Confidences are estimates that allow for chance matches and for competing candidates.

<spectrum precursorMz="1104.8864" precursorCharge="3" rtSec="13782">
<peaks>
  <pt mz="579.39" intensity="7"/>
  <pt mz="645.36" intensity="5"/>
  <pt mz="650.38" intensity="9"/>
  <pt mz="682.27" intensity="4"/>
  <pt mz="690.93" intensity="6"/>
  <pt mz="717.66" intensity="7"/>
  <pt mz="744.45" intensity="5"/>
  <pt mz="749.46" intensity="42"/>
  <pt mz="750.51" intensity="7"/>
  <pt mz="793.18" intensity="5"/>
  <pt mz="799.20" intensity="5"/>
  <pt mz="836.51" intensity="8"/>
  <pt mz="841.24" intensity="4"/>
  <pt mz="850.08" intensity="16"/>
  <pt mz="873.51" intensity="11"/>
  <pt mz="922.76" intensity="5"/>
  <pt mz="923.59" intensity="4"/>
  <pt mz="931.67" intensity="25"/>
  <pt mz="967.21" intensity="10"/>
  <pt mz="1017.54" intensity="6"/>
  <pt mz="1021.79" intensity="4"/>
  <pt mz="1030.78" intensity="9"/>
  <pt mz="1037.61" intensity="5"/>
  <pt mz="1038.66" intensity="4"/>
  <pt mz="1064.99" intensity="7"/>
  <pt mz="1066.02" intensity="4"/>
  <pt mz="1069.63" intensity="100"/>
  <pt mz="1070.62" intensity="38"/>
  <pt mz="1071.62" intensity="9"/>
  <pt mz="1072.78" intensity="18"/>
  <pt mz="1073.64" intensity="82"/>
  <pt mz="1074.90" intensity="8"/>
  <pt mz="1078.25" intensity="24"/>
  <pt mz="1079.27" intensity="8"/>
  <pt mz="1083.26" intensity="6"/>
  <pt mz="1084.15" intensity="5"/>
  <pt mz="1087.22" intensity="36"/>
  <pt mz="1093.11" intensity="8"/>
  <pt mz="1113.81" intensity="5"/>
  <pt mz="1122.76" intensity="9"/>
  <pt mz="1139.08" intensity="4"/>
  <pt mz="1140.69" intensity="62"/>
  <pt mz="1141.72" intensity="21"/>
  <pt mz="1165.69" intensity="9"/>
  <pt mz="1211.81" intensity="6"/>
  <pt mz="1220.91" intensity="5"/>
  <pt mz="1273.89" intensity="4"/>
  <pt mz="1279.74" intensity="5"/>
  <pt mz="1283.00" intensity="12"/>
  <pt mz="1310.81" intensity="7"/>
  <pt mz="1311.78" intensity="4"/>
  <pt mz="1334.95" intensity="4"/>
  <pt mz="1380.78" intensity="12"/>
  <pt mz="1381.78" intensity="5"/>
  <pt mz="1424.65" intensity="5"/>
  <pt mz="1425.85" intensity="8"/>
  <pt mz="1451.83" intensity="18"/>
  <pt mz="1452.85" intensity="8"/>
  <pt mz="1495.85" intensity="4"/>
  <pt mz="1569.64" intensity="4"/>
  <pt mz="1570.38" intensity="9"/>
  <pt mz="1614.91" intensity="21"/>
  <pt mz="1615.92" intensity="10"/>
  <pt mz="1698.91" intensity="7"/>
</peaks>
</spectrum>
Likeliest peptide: (tmt)-SVYAVSSNQNTAYN(deam)GTDGLAPVEVEDLLR, probability 0.90
Cleavages seen: 18 of 28
Neutral mass: 3311.637 Da
Residues the ladder does not order: S1-Y3, S7-N8, N14-T16, P21-V22, E25-R29
Ion assignments: 1069.63: y9, 1140.69: y10, 749.46: b5, 1070.62: y9 M+1, 1087.22: b19^2+, 931.67: y17^2+, 1078.25: b19-18^2+, 1614.91: b13, 1141.72: y10 M+1, 1451.83: b12, 850.08: y16^2+, 1283.00: y24^2+, 1380.78: b11, 873.51: y7, 967.21: y18^2+, 1615.92: b13 M+1, 650.38: b4, 1165.69: b9, 1030.78: b18^2+, 1122.76: b20^2+, 1425.85: y13, 1452.85: b12 M+1, 1074.90: y20^2+, 836.51: b6, 579.39: b3, 1310.81: y12, 1698.91: y16, 750.51: b5 M+1, 1211.81: b22-18^2+, 1017.54: y19^2+, 1037.61: b8, 744.45: y6, 1279.74: b10, 1381.78: b11 M+1, 645.36: y5, 1038.66: b8 M+1, 1311.78: y12 M+1, 1334.95: b24^2+

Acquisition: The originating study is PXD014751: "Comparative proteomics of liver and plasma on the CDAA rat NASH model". The sample material stems from Rattus norvegicus. The sample: strain: Han Wistar (RjHan:WI); time: 12 weeks on diet; diet: CDAA and CSAA animals mixed in one TMT plex. Proteolysis: trypsin. Recorded with CID fragmentation (instrument: Orbitrap Fusion Lumos). MS2 resolution: low (0.5 m/z tolerance).